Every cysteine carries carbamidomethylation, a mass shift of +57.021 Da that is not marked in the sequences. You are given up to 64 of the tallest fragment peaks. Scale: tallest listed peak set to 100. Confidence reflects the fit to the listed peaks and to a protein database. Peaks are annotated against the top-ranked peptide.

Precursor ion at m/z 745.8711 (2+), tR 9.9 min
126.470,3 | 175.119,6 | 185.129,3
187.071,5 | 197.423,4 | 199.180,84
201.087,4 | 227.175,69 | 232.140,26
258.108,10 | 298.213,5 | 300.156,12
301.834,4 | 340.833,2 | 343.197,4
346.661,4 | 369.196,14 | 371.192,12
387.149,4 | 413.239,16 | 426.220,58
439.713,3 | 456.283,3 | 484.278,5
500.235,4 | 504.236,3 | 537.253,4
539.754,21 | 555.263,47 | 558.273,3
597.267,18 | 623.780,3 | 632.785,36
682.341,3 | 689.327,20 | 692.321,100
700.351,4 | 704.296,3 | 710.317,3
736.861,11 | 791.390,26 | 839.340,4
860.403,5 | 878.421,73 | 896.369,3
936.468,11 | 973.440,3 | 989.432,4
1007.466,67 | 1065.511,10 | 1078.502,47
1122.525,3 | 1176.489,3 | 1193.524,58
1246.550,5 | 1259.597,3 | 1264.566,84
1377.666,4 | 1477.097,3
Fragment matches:
y(1) 175.12
y(2) 232.14
y(3) 369.20
y(4) 426.22
y(5) 555.26
y(6) 692.32
y(7) 791.39
y(8) 878.42
y(8) 2+ 439.71
y(9) 1007.47
y(9) 2+ 504.24
y(10) 1078.50
y(10) 2+ 539.75
y(11) 1193.52
y(11) 2+ 597.27
y(12) 1264.57
y(12) 2+ 632.79
y(13) 2+ 689.33
b(2) 227.18
b(3) 298.21
b(4) 413.24
b(5) 484.28
b(7) 700.35
b(10) 1065.51
b(12) 1259.60
y(5)-H2O 537.25
y(8)-H2O 860.40
y(12)-H2O 1246.55
y(12)-H2O 2+ 623.78
b(7)-H2O 682.34
a(2) 199.18
a(5) 456.28
p-H2O 2+ 736.86
int. LA 185.13
int. AD 187.07
int. AE 201.09
int. ADA 258.11
int. LAD 300.16
int. LADA 371.19
int. ADAE 387.15
Best hit: LLADAESVHEGHGR, firm
Mods: none
Calculated monoisotopic mass: 1489.7274 Da
Precursor mass error: +0.2 ppm
Share of listed intensity explained: 93%
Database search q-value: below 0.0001
From protein: Phenol 2-monooxygenase (SMACR_03046, A0A8S8ZU06)
Location: 568-581
Organism: Sordaria macrospora
Measured neutral mass: 1489.728 Da
Order not fixed by the main ion series: none

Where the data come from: Taxonomy: Sordaria macrospora. Sample details: strain: R19027 (wild type); genotype: wild type; genome: PRJNA391581; material: mycelium; time: 7 days; medium: BMM liquid medium; method: trypsin digestion, pH 8. The protease here was trypsin.